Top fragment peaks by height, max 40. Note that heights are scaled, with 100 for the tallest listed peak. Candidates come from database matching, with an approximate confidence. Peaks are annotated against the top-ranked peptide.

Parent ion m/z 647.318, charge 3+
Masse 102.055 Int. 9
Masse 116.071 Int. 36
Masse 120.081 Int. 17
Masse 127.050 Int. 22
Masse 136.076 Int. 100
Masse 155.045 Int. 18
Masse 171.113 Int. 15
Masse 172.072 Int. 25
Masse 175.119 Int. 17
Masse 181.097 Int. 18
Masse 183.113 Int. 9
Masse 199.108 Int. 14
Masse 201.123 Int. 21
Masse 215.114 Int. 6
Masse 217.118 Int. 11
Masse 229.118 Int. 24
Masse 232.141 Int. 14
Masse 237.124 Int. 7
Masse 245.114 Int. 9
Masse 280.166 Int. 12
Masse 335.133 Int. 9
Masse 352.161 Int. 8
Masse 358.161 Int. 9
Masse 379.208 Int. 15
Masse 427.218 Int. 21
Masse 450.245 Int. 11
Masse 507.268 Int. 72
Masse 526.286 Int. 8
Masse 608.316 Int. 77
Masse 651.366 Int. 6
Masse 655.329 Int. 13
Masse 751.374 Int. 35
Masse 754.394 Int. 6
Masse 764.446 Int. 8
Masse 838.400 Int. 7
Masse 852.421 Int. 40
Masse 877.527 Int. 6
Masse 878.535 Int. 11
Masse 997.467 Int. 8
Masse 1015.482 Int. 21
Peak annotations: y1 +R = 175.119, y2 +G = 232.141, y3 +F = 379.208, y4 +A = 450.245, y5 +G = 507.268, y6 +T = 608.316, y7 +E[Methyl] = 751.374, y8 +T = 852.421, y9 +Y = 1015.482, b2 +GN = 172.072, y2-NH3 = 215.114, y9-H2O = 997.467, b2-NH3 = 155.045, b4-H2O = 352.161, int PT-CO = 171.113, int PT-H2O = 181.097, int TV-H2O = 183.113, int PT = 199.108, int TV = 201.123, int TE[Methyl]-CO = 217.118, int VE = 229.118, int TE[Methyl] = 245.114, int EVE = 358.161, int PTVE = 427.218, int PTVEV = 526.286, int PTVEVE = 655.329, E immonium = 102.055, F immonium = 120.081, Y immonium = 136.076
Proposed sequence: GNPTVEVEVYTE[Methyl]TGAFGR
Reliability: fairly confident, 90%
Molecular formula: C85H130N22O30; Monoisotopic mass: 1938.9323 Da; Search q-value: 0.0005; Precursor neutral mass: 1938.932 Da; Order not shown by the fragments: G1-N2, P3-V9

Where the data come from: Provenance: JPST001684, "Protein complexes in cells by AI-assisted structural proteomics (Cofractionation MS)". The sample analysed here came from Bacillus subtilis subsp. subtilis str. 168. Sample conditions: strain: 168. The digest was prepared with trypsin. Instrument of acquisition: Q Exactive.